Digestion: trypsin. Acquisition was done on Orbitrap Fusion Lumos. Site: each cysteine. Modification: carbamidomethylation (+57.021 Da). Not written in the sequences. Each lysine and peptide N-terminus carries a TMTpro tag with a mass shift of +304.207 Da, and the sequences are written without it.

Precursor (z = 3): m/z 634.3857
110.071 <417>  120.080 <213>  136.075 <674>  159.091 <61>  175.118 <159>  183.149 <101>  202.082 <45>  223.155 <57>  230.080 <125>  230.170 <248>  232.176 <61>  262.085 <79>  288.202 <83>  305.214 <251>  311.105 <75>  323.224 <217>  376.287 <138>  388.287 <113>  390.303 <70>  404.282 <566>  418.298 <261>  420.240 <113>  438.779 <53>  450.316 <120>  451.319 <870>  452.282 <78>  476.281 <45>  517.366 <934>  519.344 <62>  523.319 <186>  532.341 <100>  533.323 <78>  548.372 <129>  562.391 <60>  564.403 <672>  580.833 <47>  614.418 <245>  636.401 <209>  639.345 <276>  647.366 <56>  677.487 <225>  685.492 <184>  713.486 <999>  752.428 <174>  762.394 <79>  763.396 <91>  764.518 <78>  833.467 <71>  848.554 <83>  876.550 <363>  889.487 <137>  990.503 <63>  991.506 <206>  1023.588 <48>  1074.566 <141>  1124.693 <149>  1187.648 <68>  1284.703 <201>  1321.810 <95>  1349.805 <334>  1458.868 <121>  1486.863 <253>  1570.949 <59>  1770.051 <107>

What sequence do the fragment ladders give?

The precursor has m/z 634.3857 and charge 3+, which gives a neutral mass of 1900.135 Da.

The y series is read from the C-terminus and starts from water plus a proton (19.018):
y1 451.319: +432.301 = K(+304.21)
y2 564.403: +113.084 = L/I
y3 677.487: +113.084 = L/I
y4 764.518: +87.031 = S
From the final y ion to the whole peptide (MH+): 1136.62 = unidentified residues

Starting from a proton (1.007), the b series reads from the N-terminus:
b1 404.282: +403.275 = V with the terminal +304.21
b2 517.366: +113.084 = L/I
b3 614.418: +97.052 = P
b4 713.486: +99.068 = V
b5 876.550: +163.064 = Y
b6 1023.588: +147.038 = M(+15.99)

Given the precursor mass, the b ion at 1023.588 and the y ion at 764.518 break bonds that are 114.04 apart: N

Match: VLPVYM(ox)NSLLK, calculated mass 1900.135 Da. The mass differences alone cannot distinguish L from I.

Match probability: 0.99
Peak identities:
| m/z | ion |
|---|---|
| 136.075 | Imm-Y |
| 202.082 | internal NS |
| 262.085 | internal M(ox)N |
| 305.214 | whole tag |
| 311.105 | internal YM(ox) |
| 376.287 | a1 |
| 404.282 | b1 |
| 451.319 | y1 |
| 517.366 | b2 |
| 564.403 | y2 |
| 614.418 | b3 |
| 677.487 | y3 |
| 685.492 | a4 |
| 713.486 | b4 |
| 764.518 | y4 |
| 848.554 | a5 |
| 876.550 | b5 |
| 1023.588 | b6 |